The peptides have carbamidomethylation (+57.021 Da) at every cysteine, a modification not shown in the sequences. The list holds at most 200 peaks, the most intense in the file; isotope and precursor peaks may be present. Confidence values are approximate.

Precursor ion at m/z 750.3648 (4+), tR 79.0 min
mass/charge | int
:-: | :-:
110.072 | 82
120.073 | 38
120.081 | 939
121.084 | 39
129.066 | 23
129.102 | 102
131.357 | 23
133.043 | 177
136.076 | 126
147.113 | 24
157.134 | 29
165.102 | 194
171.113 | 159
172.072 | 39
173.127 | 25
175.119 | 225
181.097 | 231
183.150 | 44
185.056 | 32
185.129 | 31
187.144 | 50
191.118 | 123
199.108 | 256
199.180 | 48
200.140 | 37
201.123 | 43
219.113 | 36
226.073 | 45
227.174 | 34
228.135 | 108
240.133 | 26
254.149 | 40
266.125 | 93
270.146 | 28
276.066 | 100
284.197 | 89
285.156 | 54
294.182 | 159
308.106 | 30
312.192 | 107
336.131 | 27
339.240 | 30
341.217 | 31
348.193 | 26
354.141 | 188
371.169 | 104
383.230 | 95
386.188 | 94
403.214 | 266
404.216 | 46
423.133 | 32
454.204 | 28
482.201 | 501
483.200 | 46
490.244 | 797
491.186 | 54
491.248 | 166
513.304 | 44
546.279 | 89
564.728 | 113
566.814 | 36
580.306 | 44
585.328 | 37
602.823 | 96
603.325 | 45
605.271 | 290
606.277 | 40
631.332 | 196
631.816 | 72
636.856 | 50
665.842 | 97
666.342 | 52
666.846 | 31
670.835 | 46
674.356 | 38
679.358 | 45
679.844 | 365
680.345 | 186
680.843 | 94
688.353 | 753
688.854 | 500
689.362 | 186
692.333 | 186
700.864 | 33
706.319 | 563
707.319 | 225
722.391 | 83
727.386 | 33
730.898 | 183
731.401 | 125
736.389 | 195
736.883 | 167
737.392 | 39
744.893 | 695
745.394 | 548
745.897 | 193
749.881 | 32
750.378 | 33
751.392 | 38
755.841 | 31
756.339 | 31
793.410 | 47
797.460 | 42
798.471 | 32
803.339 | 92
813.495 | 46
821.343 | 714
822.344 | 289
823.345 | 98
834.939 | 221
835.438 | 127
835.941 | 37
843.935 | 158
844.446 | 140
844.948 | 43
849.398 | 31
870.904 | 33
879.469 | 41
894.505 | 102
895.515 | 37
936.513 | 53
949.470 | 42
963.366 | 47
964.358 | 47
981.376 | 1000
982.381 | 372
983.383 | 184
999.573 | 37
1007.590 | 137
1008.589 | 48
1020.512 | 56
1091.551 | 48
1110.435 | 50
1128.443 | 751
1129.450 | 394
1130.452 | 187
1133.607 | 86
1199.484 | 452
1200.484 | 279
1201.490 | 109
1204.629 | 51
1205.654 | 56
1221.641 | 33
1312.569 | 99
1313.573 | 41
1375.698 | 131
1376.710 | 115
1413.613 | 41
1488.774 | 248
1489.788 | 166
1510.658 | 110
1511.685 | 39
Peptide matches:
* TDHQPIKEAALGNIPTIAFCDTDSPMR (0.99)
Mods: only the fixed ones | Chemical formula: C128H204N36O43S2 | Share of listed intensity explained: 83% | Bond coverage: 21 of 26 | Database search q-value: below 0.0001 | Precursor neutral mass: 2997.430 Da
Matched peaks: 175.119: y1; 403.214: y3; 490.244: y4; 605.271: y5; 706.319: y6; 821.343: y7; 981.376: y8; 491.186: y8(2+); 1128.443: y9; 564.728: y9(2+); 1199.484: y10; 1312.569: y11; 1413.613: y12; 1510.658: y13; 755.841: y13(2+); 354.141: b3; 482.201: b4; 692.333: b6; 949.470: b8; 1020.512: b9; 1091.551: b10; 546.279: b10(2+); 1204.629: b11; 602.823: b11(2+); 631.332: b12(2+); 1375.698: b13; 688.353: b13(2+); 1488.774: b14; 744.893: b14(2+); 793.410: b15(2+); 843.935: b16(2+); 386.188: y3-NH3; 803.339: y7-H2O; 963.366: y8-H2O; 1110.435: y9-H2O; 336.131: b3-H2O; 679.358: b13-H2O(2+); 679.844: b13-NH3(2+); 736.389: b14-NH3(2+); 834.939: b16-H2O(2+); 454.204: a4; 157.134: AL-CO internal; 171.113: LG internal; 172.072: GN internal; 181.097: PT-H2O internal; 185.129: AL internal; 191.118: AF-CO internal; 199.108: PT internal; 200.140: NI-CO internal; 219.113: AF internal; 228.135: NI internal; 266.125: HQ internal; 276.066: CD internal; 285.156: LGN internal; 294.182: IPT-H2O internal; 308.106: FC internal; 312.192: IPT internal; 339.240: PIK internal; 383.230: PTIA internal; 423.133: FCD internal; 110.072: immonium H; 120.081: immonium F; 133.043: immonium C(cam); 121.084: immonium F M+1; 404.216: y3 M+1; 483.200: b4 M+1; 491.248: y4 M+1; 603.325: b11(2+) M+1; 606.277: y5 M+1; 680.345: b13-NH3(2+) M+1; 680.843: b13-NH3(2+) M+2; 688.854: b13(2+) M+1; 689.362: b13(2+) M+2; 707.319: y6 M+1; 745.394: b14(2+) M+1; 745.897: b14(2+) M+2; 756.339: y13(2+) M+1; 822.344: y7 M+1; 823.345: y7 M+2; 835.438: b16-H2O(2+) M+1; 835.941: b16-H2O(2+) M+2; 982.381: y8 M+1; 983.383: y8 M+2; 1129.450: y9 M+1; 1130.452: y9 M+2; 1200.484: y10 M+1; 1201.490: y10 M+2; 1313.573: y11 M+1; 1376.710: b13 M+1; 1489.788: b14 M+1

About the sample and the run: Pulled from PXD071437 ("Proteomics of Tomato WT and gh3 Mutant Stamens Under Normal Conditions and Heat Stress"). The material is from Solanum lycopersicum. Sample conditions: strain: Micro-Tom; material: stamens from 10 mm floral buds. Proteins were proteolysed with trypsin. The mass spectrometer used for acquisition was Q Exactive.